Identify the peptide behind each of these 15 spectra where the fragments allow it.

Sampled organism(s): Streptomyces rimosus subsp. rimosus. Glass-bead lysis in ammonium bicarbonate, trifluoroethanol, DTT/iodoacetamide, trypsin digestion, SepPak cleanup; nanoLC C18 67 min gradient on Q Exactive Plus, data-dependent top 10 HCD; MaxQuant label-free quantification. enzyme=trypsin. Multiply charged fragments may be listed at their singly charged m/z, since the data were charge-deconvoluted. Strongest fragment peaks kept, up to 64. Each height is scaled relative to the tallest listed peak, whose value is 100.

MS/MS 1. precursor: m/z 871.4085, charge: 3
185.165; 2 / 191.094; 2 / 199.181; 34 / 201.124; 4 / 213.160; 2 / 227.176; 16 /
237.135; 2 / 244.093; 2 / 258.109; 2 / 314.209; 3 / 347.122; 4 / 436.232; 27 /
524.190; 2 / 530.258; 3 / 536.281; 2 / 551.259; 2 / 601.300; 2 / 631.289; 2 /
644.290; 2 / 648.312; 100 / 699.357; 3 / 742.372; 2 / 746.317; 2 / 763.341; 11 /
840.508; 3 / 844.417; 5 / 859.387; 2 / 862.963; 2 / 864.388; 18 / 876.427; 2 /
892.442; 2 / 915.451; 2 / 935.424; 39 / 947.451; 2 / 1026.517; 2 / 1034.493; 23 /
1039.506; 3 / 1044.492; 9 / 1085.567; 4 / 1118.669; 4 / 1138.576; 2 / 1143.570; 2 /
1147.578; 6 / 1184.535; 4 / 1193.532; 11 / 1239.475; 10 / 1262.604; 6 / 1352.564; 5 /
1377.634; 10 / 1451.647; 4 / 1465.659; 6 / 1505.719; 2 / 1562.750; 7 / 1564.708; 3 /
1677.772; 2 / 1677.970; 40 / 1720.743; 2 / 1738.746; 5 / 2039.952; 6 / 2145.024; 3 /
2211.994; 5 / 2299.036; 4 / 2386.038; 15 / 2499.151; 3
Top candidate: ILSSGDFNTDGKDDIVATDPDGGFR [secure]
Explained intensity: 72% | Species: Streptomyces rimosus
Fragment annotation: 185.17 -> internal IV-CO, 199.18 -> a(2), 201.12 -> internal LS, 213.16 -> internal IV, 227.18 -> b(2), 314.21 -> b(3), 347.12 -> internal SSGD, 436.23 -> y(4), 551.26 -> y(5), 631.29 -> y(6)-NH3, 648.31 -> y(6), 746.32 -> y(7)-NH3, 763.34 -> y(7), 864.39 -> y(8), 935.42 -> y(9), 1034.49 -> y(10), 1147.58 -> y(11), 1184.54 -> y(23)-H2O^2, 1193.53 -> y(23)^2, 1262.60 -> y(12), 1377.63 -> y(13), 1465.66 -> b(14), 1505.72 -> y(14), 1562.75 -> y(15), 2039.95 -> y(19), 2211.99 -> y(21), 2299.04 -> y(22), 2386.04 -> y(23), 2499.15 -> y(24)

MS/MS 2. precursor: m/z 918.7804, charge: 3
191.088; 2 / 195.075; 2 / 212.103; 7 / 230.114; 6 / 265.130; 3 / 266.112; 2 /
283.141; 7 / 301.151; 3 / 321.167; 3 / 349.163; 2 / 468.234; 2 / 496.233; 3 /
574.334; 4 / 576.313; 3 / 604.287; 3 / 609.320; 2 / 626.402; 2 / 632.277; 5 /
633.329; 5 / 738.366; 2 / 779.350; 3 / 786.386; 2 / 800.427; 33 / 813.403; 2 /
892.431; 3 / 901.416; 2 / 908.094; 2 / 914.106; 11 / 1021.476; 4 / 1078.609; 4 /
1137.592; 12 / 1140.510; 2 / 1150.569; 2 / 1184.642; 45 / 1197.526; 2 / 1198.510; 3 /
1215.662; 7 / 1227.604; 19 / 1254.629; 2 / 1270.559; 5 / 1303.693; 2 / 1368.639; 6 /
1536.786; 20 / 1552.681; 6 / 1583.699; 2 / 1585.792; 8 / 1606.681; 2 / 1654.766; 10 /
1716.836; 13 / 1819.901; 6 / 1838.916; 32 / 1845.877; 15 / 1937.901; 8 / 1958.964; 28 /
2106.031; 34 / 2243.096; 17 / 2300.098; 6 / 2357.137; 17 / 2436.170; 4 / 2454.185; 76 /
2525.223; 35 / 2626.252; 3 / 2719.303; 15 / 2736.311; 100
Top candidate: QTAPGGHFLEMGQTDLRDPETAAGVR [secure]
Explained intensity: 60% | Species: Streptomyces rimosus
Fragment annotation: 212.10 -> b(2)-H2O, 230.11 -> b(2), 283.14 -> b(3)-H2O, 301.15 -> b(3), 349.16 -> internal PGGH, 496.23 -> internal PGGHF, 574.33 -> y(6), 609.32 -> internal PGGHFL, 632.28 -> b(7)-NH3, 779.35 -> b(8)-NH3, 800.43 -> y(8), 892.43 -> b(9)-NH3, 1021.48 -> b(10)-NH3, 1150.57 -> y(21)^2, 1184.64 -> y(11), 1227.60 -> y(23)^2, 1552.68 -> b(15)-H2O, 1585.79 -> y(15), 1716.84 -> y(16), 1845.88 -> y(17), 1937.90 -> b(18)-NH3, 1958.96 -> y(18), 2106.03 -> y(19), 2243.10 -> y(20), 2300.10 -> y(21), 2357.14 -> y(22), 2436.17 -> y(23)-H2O, 2454.19 -> y(23), 2525.22 -> y(24), 2626.25 -> y(25)

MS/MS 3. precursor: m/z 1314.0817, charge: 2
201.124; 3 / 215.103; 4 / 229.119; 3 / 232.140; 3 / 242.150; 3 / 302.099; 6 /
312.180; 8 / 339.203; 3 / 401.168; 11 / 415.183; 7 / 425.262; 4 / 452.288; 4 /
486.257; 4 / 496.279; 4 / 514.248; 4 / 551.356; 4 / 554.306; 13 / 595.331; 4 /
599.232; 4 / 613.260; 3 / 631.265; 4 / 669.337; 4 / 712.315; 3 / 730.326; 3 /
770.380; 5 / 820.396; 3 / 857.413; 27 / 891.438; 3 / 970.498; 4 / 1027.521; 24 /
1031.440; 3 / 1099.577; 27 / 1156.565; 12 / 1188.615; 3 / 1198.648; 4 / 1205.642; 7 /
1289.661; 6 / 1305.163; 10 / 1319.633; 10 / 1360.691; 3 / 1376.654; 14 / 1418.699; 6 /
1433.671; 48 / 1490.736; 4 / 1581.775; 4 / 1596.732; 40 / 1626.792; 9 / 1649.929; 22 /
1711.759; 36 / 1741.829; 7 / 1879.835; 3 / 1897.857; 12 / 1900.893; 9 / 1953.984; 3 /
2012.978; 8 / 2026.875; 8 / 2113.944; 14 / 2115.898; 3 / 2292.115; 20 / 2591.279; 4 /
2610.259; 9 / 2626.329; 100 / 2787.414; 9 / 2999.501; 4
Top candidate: VDADLSEWDYGGYEGISTDEIHR [secure]
Explained intensity: 49% | Species: Streptomyces rimosus
Fragment annotation: 201.12 -> internal LS, 215.10 -> b(2), 229.12 -> internal DL, 302.10 -> internal DAD, 312.18 -> y(2), 401.17 -> b(4), 415.18 -> internal DADL, 425.26 -> y(3), 486.26 -> a(5), 514.25 -> b(5), 554.31 -> y(4), 669.34 -> y(5), 712.32 -> b(7)-H2O, 730.33 -> b(7), 770.38 -> y(6), 857.41 -> y(7), 970.50 -> y(8), 1027.52 -> y(9), 1031.44 -> b(9), 1156.57 -> y(10), 1319.63 -> y(11), 1376.65 -> y(12), 1433.67 -> y(13), 1596.73 -> y(14), 1711.76 -> y(15), 1879.84 -> y(16)-H2O, 1897.86 -> y(16), 2026.88 -> y(17)

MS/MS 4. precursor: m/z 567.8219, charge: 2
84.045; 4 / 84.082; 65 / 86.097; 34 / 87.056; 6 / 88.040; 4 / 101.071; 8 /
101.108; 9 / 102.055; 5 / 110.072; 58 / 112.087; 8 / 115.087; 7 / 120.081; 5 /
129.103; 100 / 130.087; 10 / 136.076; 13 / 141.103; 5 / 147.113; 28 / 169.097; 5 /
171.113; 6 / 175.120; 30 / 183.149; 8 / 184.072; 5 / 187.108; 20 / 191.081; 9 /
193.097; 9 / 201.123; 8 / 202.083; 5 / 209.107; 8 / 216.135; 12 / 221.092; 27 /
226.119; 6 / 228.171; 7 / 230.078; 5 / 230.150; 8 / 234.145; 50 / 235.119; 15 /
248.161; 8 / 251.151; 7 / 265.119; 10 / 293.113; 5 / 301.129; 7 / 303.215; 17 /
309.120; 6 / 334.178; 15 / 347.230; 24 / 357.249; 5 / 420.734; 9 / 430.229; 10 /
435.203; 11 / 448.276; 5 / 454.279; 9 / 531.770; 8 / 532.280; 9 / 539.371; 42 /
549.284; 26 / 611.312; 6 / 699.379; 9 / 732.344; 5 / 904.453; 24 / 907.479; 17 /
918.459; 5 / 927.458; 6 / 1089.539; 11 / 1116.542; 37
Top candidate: KVSGTDVTVTK [probable]
Explained intensity: 30% | Species: Streptomyces rimosus
Fragment annotation: 84.08 -> immonium K-NH3, 88.04 -> immonium D, 101.11 -> a(1), 129.10 -> y(1)-H2O, 130.09 -> y(1)-NH3, 147.11 -> y(1), 228.17 -> b(2), 230.15 -> y(2)-H2O, 248.16 -> y(2), 347.23 -> y(3), 448.28 -> y(4), 907.48 -> y(9)

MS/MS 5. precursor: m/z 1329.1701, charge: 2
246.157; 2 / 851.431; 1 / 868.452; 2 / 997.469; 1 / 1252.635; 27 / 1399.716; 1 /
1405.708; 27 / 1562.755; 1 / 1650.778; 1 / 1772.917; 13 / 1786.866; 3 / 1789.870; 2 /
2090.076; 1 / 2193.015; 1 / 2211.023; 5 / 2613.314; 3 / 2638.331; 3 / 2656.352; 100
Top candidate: AAAAPGELAVRPGEDPWTPPEVAEAR [uncertain]
Fragment annotation: 246.16 -> y(2), 851.43 -> y(8)-NH3, 868.45 -> y(8), 1252.64 -> y(11), 1405.71 -> b(15), 1650.78 -> y(15), 2090.08 -> y(19)

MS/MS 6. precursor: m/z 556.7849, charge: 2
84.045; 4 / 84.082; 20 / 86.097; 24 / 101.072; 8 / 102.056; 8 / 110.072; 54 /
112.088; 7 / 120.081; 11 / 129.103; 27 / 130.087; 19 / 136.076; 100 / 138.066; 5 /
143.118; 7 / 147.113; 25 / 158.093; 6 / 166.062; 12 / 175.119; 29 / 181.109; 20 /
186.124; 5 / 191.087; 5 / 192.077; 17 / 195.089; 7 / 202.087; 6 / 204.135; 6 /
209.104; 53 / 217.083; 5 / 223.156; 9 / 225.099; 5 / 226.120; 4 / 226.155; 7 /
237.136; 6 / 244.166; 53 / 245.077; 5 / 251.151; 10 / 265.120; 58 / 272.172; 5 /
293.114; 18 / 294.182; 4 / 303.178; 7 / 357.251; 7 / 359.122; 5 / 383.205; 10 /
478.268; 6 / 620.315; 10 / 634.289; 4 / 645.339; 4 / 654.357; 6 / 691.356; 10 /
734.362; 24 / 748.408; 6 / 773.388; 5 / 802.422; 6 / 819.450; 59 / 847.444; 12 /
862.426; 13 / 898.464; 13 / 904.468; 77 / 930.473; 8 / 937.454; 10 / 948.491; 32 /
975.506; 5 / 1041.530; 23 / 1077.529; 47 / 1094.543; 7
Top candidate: AHGINTAC(+57.02)LR [secure]
Explained intensity: 31% | Species: Streptomyces rimosus
Fragment annotation: 86.10 -> immonium L/I, 110.07 -> immonium H, 112.09 -> immonium R-NH3, 158.09 -> y(1)-NH3, 175.12 -> y(1), 181.11 -> a(2), 209.10 -> b(2), 620.32 -> y(5), 734.36 -> y(6), 847.44 -> y(7), 904.47 -> y(8), 1041.53 -> y(9)

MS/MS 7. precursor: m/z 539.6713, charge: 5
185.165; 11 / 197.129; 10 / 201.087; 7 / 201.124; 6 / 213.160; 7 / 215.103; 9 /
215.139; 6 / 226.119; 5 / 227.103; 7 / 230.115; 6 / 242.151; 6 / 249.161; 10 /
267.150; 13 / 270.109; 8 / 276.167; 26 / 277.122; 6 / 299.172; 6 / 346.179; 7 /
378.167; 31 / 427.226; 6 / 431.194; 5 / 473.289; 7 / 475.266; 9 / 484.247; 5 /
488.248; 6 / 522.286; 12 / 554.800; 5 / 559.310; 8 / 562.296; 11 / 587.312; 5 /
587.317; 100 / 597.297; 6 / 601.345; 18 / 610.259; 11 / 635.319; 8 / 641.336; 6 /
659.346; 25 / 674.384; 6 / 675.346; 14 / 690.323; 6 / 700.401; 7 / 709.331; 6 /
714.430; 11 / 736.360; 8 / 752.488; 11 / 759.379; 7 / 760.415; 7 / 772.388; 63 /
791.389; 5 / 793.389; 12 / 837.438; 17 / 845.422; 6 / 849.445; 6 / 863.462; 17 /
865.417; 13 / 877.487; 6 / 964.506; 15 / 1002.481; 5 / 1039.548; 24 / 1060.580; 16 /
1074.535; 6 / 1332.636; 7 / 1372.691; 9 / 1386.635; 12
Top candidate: FFESAEVIELHHPNKADAPSGTAAR [uncertain]
Fragment annotation: 267.15 -> a(2), 475.27 -> y(5), 562.30 -> y(6), 641.34 -> y(7)-H2O, 659.35 -> y(7), 793.39 -> b(22)^3, 845.42 -> y(9)

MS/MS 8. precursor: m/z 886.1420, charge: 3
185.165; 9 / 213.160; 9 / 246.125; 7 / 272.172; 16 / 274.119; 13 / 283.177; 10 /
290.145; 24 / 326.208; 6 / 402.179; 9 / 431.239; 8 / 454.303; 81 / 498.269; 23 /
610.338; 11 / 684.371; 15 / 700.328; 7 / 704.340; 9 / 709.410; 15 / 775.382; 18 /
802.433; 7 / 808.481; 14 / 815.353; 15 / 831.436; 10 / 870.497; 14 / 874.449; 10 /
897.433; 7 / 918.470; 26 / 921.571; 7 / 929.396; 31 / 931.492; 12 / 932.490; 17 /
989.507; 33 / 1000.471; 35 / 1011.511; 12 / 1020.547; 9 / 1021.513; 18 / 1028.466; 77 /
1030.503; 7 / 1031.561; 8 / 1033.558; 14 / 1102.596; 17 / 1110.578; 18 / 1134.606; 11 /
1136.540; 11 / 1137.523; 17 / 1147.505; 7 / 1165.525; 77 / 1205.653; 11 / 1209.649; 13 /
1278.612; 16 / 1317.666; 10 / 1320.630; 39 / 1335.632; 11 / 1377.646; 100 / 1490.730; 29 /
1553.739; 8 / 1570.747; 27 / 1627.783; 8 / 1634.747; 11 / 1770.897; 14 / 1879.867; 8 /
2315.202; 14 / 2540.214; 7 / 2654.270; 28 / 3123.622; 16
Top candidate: SWQPGKPMVVVLEATYTVTDPPLK [probable]
Explained intensity: 18% | Species: Streptomyces rimosus
Fragment annotation: 246.13 -> a(2), 274.12 -> b(2), 402.18 -> b(3), 454.30 -> y(4), 870.50 -> y(8), 1011.51 -> b(9), 1033.56 -> y(9), 1110.58 -> b(10), 1134.61 -> y(10), 1205.65 -> y(11), 1209.65 -> b(11), 1317.67 -> y(12)-NH3

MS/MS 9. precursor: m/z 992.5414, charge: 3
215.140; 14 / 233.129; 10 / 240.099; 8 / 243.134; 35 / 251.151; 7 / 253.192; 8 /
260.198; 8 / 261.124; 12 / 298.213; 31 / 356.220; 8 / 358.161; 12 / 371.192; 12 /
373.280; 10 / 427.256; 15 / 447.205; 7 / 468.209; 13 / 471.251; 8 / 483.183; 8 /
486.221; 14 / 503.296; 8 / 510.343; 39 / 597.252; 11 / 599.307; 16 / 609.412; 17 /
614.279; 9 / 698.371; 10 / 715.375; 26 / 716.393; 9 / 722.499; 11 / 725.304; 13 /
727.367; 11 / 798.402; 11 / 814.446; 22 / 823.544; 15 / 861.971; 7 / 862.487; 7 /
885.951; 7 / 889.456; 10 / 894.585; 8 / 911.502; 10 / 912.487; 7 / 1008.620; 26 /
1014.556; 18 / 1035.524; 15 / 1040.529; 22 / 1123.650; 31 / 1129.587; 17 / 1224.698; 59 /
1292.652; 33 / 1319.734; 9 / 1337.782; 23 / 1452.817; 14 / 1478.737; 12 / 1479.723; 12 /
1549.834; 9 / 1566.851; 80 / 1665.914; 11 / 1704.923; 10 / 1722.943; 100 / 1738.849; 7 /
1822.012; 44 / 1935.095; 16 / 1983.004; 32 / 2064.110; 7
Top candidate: ALLEQGADIEIVGVNDLTDNATLVHLLK picked at isotope +1 [probable]
Explained intensity: 63%
Fragment annotation: 215.14 -> internal LT, 243.13 -> internal LE, 251.15 -> internal HL, 260.20 -> y(2), 298.21 -> b(3), 356.22 -> internal LLE, 358.16 -> internal DIE, 371.19 -> internal LEQ, 373.28 -> y(3), 427.26 -> b(4), 510.34 -> y(4), 609.41 -> y(5), 722.50 -> y(6), 798.40 -> b(8), 823.54 -> y(7), 861.97 -> y(16)^2, 894.59 -> y(8), 911.50 -> y(17)^2, 1008.62 -> y(9), 1040.53 -> b(10), 1123.65 -> y(10), 1224.70 -> y(11), 1337.78 -> y(12), 1452.82 -> y(13), 1549.83 -> y(14)-NH3, 1566.85 -> y(14), 1665.91 -> y(15), 1704.92 -> y(16)-H2O, 1722.94 -> y(16), 1822.01 -> y(17), 1935.10 -> y(18)

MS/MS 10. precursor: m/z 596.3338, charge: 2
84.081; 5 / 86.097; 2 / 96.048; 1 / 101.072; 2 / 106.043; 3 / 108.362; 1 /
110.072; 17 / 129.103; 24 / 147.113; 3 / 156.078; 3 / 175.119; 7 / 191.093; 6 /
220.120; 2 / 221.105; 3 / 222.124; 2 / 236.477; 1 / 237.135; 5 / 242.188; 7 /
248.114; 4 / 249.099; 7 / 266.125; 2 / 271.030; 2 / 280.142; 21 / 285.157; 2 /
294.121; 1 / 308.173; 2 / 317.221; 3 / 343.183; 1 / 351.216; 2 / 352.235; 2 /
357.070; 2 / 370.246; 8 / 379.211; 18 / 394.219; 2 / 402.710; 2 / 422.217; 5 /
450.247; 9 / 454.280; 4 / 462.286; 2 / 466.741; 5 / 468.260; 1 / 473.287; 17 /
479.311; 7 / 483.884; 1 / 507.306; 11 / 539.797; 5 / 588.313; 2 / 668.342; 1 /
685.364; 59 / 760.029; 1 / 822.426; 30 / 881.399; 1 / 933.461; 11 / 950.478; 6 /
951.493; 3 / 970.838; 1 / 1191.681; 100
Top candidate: LKQHPDGGIAR [secure]
Explained intensity: 46% | Species: Streptomyces rimosus
Fragment annotation: 84.08 -> immonium K-NH3, 86.10 -> immonium L/I, 101.07 -> immonium Q, 110.07 -> immonium H, 175.12 -> y(1), 242.19 -> b(2), 266.13 -> internal QH, 343.18 -> y(7)^2, 352.24 -> b(3)-H2O, 370.25 -> b(3), 394.22 -> internal KQH, 402.71 -> y(8)-H2O^2, 466.74 -> y(9)-H2O^2, 473.29 -> y(5), 479.31 -> a(4), 507.31 -> b(4), 539.80 -> y(10)^2, 588.31 -> y(6), 668.34 -> y(7)-NH3, 685.36 -> y(7), 822.43 -> y(8), 933.46 -> y(9)-NH3, 950.48 -> y(9)

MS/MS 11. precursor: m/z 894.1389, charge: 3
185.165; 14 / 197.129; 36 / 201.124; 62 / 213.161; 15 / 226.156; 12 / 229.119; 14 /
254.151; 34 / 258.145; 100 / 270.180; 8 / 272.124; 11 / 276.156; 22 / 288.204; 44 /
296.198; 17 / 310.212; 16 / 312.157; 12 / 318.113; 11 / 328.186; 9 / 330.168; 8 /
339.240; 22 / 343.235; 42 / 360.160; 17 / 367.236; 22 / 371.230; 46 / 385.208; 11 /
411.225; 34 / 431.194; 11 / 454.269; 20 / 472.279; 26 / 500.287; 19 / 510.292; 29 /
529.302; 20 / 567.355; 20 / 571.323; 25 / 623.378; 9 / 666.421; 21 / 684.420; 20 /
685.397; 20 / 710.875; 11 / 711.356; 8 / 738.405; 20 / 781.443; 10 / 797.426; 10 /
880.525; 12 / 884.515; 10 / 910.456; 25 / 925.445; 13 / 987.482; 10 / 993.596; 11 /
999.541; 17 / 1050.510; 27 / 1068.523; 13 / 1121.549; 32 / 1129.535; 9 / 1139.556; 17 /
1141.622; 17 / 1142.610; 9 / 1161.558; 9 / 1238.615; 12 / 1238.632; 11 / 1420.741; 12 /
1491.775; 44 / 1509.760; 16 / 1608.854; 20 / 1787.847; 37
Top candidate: SLGLPVVDVLDGDGTAVLMDALGPVLSG [probable]
Explained intensity: 55% | Species: Streptomyces rimosus
Fragment annotation: 201.12 -> b(2), 254.15 -> internal GPV, 258.15 -> b(3), 276.16 -> y(3), 296.20 -> internal PVV, 310.21 -> internal LPV, 318.11 -> internal MDA, 328.19 -> internal DVL, 343.24 -> a(4), 360.16 -> internal LMD, 367.24 -> internal GLPV, 371.23 -> b(4), 385.21 -> internal VLDG, 411.23 -> internal PVVD, 431.19 -> internal LMDA, 454.27 -> y(5)-H2O, 472.28 -> y(5), 510.29 -> internal PVVDV, 529.30 -> y(6), 567.36 -> b(6), 623.38 -> internal PVVDVL, 666.42 -> b(7), 781.44 -> b(8), 880.53 -> b(9), 993.60 -> b(10), 1420.74 -> b(15)-H2O, 1491.78 -> b(16)-H2O, 1509.76 -> b(16), 1608.85 -> b(17)

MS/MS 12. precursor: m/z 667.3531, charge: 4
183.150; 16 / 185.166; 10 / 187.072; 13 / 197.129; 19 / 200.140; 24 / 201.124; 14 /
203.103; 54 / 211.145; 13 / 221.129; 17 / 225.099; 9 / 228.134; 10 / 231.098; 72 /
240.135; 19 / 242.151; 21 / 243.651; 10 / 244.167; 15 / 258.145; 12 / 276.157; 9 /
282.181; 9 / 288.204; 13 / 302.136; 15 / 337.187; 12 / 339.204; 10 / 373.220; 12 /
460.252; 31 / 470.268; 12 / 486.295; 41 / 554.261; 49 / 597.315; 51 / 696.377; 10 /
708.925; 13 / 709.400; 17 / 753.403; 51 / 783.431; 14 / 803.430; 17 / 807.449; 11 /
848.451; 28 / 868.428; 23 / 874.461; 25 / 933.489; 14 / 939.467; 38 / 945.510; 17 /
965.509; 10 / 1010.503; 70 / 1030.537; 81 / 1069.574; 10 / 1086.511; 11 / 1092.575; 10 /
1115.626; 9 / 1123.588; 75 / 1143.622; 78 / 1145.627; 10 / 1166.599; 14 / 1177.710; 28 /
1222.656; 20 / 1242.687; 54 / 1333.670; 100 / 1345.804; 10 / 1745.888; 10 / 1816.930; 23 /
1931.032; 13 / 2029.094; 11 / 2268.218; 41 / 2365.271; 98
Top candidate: TEAPPAAVLAASHDLVIAADGVHSPTR [secure]
Explained intensity: 48% | Species: Streptomyces rimosus
Fragment annotation: 187.07 -> internal AD, 203.10 -> a(2), 225.10 -> internal SH, 231.10 -> b(2), 240.14 -> internal PAA, 242.15 -> internal AAV, 302.14 -> b(3), 337.19 -> internal APPA, 339.20 -> internal PAAV, 373.22 -> y(3), 460.25 -> y(4), 597.32 -> y(5), 696.38 -> y(6), 753.40 -> y(7), 868.43 -> y(8), 939.47 -> y(9), 965.51 -> y(19)^2, 1010.50 -> y(10), 1123.59 -> y(11), 1222.66 -> y(12), 1745.89 -> y(17), 1816.93 -> y(18), 2029.09 -> y(20), 2268.22 -> y(23), 2365.27 -> y(24)

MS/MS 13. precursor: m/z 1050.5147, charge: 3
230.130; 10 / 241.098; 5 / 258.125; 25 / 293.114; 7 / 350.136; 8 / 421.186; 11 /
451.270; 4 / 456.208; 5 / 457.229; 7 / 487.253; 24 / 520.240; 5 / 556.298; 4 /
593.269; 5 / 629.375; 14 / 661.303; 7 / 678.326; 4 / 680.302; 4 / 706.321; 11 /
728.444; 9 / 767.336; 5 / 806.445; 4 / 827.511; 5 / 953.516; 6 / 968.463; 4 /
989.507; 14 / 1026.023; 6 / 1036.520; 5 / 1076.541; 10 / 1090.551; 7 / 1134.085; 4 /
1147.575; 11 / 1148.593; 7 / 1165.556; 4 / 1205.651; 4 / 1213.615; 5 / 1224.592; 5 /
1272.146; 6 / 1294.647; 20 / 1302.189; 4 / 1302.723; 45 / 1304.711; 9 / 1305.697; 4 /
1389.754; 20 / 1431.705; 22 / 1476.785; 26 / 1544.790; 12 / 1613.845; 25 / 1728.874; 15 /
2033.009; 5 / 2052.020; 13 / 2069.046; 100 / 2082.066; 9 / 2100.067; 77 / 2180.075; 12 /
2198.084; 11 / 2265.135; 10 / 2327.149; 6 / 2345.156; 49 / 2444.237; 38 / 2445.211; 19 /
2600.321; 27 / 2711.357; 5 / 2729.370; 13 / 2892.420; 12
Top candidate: WAYEGVVFEPSGVDHSSPGSSFVVGGQIVR [secure]
Explained intensity: 62% | Species: Streptomyces rimosus
Fragment annotation: 230.13 -> a(2), 258.13 -> b(2), 293.11 -> internal YE, 350.14 -> internal YEG, 421.19 -> b(3), 456.21 -> internal PSGVD, 593.27 -> internal PSGVDH, 629.38 -> y(6), 678.33 -> a(6), 706.32 -> b(6), 728.44 -> y(7), 827.51 -> y(8), 1026.02 -> y(21)-H2O^2, 1090.55 -> y(22)-H2O^2, 1213.62 -> y(24)-H2O^2, 1272.15 -> y(25)^2, 1302.72 -> y(13), 1389.75 -> y(14), 1476.79 -> y(15), 1613.85 -> y(16), 1728.87 -> y(17), 2052.02 -> y(21)-NH3, 2069.05 -> y(21), 2180.08 -> y(22)-H2O, 2198.08 -> y(22), 2327.15 -> y(23)-H2O, 2345.16 -> y(23), 2444.24 -> y(24), 2600.32 -> y(26), 2711.36 -> y(27)-H2O, 2729.37 -> y(27), 2892.42 -> y(28)

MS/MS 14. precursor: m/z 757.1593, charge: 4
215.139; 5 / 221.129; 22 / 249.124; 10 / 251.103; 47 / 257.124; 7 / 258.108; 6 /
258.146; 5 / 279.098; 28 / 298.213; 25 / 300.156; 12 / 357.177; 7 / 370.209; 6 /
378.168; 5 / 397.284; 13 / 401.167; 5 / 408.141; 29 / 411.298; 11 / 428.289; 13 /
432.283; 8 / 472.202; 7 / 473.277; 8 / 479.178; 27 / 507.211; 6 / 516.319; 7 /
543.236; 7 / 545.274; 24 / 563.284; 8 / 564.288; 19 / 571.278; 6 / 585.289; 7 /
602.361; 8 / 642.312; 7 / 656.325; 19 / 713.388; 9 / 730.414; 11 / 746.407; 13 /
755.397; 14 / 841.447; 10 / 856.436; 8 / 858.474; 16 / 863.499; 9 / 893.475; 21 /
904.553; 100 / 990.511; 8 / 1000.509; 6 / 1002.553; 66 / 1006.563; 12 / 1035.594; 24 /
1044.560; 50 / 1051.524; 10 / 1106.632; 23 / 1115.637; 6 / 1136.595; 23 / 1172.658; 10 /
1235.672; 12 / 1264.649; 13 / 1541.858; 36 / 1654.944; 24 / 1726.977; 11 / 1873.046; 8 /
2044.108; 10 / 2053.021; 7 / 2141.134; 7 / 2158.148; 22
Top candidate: LADVDAAVINGNFAIGAQLKPSTDALALEK [probable]
Explained intensity: 29% | Species: Streptomyces rimosus
Fragment annotation: 257.12 -> internal GAQ, 258.11 -> internal DAA, 258.15 -> y(2)-H2O, 298.21 -> internal LAL, 300.16 -> b(3), 357.18 -> internal VDAA, 370.21 -> internal IGAQ, 401.17 -> internal ADVD, 472.20 -> internal PSTDA, 585.29 -> b(6), 656.33 -> b(7), 755.40 -> b(8), 863.50 -> y(17)^2, 1044.56 -> y(10), 1172.66 -> y(11), 1541.86 -> y(15), 1654.94 -> y(16), 1873.05 -> y(18), 2044.11 -> y(20), 2141.13 -> y(21)-NH3, 2158.15 -> y(21)

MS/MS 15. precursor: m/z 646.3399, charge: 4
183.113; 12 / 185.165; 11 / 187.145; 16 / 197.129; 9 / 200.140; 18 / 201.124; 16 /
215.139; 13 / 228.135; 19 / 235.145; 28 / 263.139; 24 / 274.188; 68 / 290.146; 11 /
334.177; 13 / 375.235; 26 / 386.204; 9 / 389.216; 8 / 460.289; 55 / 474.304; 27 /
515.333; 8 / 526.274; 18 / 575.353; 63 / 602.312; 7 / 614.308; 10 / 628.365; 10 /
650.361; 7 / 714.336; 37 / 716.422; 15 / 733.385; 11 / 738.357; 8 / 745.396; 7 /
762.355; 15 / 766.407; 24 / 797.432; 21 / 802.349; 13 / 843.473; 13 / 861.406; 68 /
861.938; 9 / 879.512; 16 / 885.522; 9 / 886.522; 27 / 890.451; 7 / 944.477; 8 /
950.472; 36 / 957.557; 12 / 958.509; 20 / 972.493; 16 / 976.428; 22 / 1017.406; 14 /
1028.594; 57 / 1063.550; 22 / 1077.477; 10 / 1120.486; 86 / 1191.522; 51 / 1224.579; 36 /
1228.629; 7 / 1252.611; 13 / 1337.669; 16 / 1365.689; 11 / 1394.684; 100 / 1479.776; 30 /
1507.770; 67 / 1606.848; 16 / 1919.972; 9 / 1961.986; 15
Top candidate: AAGPAHEQPLHDLGLVDGGTATVTVR [probable]
Explained intensity: 34% | Species: Streptomyces rimosus
Fragment annotation: 274.19 -> y(2), 375.24 -> y(3), 474.30 -> y(4), 575.35 -> y(5), 650.36 -> y(19)^3, 762.36 -> b(8), 843.47 -> y(9)-H2O, 972.49 -> b(10), 1224.58 -> b(12), 1337.67 -> b(13), 1394.68 -> b(14), 1479.78 -> a(15), 1507.77 -> b(15), 1606.85 -> b(16)